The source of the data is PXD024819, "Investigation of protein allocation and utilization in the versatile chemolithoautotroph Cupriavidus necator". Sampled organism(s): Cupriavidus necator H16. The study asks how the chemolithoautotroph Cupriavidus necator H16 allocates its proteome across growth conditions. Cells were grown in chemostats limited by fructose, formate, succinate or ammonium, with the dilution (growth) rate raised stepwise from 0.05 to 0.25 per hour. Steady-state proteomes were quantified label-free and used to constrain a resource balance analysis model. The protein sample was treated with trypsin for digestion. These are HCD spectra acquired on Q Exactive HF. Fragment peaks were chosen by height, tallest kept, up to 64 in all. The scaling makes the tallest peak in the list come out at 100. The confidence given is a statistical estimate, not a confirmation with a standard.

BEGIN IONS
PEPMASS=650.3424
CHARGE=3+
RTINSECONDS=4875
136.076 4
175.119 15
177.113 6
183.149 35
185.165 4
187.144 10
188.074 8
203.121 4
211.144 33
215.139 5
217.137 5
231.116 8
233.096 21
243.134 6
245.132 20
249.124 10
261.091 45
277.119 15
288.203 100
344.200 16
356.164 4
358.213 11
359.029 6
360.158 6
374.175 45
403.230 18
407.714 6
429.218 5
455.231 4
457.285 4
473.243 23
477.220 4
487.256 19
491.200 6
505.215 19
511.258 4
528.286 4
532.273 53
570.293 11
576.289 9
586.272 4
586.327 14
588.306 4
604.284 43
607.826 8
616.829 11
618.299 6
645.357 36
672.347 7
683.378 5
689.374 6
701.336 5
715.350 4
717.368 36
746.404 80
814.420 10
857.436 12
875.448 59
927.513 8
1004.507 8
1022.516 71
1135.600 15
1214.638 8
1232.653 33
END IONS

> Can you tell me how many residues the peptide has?
Length: 16 residues.

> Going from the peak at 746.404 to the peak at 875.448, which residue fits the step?
Measured gap 129.044 versus residue mass 129.043: a match to glutamate (E).

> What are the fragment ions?
y1 = 175.119 | y2 = 288.203 | y3 = 403.230 | y4 = 532.273 | y5 = 645.357 | y6 = 746.404 | y7 = 875.448 | y8 = 1022.516 | y9 = 1135.600 | y10 = 1232.653 | y10++ = 616.829 | b2 = 261.091 | b3 = 374.175 | b4 = 505.215 | b5 = 604.284 | b6 = 717.368 | b7 = 814.420 | b8 = 927.513 | y7-H2O = 857.436 | y7-H2O++ = 429.218 | y8-H2O = 1004.507 | y10-H2O = 1214.638 | y10-H2O++ = 607.826 | b3-H2O = 356.164 | b5-H2O = 586.272 | a2 = 233.096 | a4 = 477.220 | a5 = 576.289 | a6 = 689.374 | internal-IP-CO = 183.149 | internal-TI-CO = 187.144 | internal-MV-CO = 203.121 | internal-IP = 211.144 | internal-TI = 215.139 | internal-LM-CO = 217.137 | internal-MV = 231.116 | internal-EL = 243.134 | internal-LM = 245.132 | internal-FE-CO = 249.124 | internal-FE = 277.119 | internal-LMV = 344.200 | internal-PLF = 358.213 | internal-LMVI = 457.285 | internal-ELMV = 473.243 | internal-PLFE = 487.256 | internal-PLFET = 588.306

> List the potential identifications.
MELMVIPLFETIEDLR
Confidence in the match: 99%
Alternative assignments: nothing close

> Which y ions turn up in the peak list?
y1, y2, y3, y4, y5, y6, y7, y8, y9 and y10.

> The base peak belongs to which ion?
The annotation at m/z 288.203 is y2, which stands for the last 2 residues (LR), charge 1+.

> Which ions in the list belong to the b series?
b2, b3, b4, b5, b6, b7 and b8.

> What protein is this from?
Phosphoenolpyruvate carboxylase (ppc, Q0K7M4), residues 610 to 625.